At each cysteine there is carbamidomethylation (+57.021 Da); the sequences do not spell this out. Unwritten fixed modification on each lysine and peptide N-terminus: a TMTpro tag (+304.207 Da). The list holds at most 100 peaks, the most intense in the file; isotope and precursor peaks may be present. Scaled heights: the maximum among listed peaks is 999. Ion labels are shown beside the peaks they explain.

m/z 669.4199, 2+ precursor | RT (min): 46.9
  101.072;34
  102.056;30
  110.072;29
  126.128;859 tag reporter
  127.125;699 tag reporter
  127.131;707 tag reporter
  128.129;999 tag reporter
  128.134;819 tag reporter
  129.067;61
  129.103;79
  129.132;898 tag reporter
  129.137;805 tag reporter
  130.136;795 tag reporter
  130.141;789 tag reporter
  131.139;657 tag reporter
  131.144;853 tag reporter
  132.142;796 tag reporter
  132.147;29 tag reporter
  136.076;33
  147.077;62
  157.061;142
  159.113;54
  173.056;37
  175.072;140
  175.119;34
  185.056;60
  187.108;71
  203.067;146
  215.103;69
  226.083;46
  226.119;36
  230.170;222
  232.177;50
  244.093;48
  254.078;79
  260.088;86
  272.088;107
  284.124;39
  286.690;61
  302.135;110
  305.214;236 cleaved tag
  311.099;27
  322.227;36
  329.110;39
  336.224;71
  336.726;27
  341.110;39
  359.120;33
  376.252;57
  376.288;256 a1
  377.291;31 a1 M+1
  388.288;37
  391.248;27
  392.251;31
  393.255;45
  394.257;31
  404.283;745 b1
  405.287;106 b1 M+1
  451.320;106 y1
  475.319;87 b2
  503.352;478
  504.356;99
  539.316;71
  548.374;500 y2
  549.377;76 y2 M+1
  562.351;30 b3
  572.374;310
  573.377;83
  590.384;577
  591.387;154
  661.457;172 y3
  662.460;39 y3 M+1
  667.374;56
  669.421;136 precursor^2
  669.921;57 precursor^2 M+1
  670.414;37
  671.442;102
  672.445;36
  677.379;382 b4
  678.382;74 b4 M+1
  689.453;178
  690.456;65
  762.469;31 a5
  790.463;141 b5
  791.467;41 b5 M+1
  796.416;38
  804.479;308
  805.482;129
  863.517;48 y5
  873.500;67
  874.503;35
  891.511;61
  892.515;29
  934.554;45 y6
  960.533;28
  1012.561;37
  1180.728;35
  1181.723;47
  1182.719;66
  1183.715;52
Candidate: VASDLPK (confidence 99%)
Mods: only the fixed ones
Precursor error: +3.1 ppm
Intensity explained: 70%
Cleavages seen: 6 of 6
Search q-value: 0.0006
Organism: Arabidopsis thaliana
Neutral mass: 1336.825 Da
Order taken from the database: none

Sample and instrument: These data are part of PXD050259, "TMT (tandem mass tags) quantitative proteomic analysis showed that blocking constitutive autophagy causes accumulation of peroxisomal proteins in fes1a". The sample under study is from Arabidopsis thaliana. Peptides were generated by digestion with trypsin. Which instrument and fragmentation? Q Exactive HF and HCD.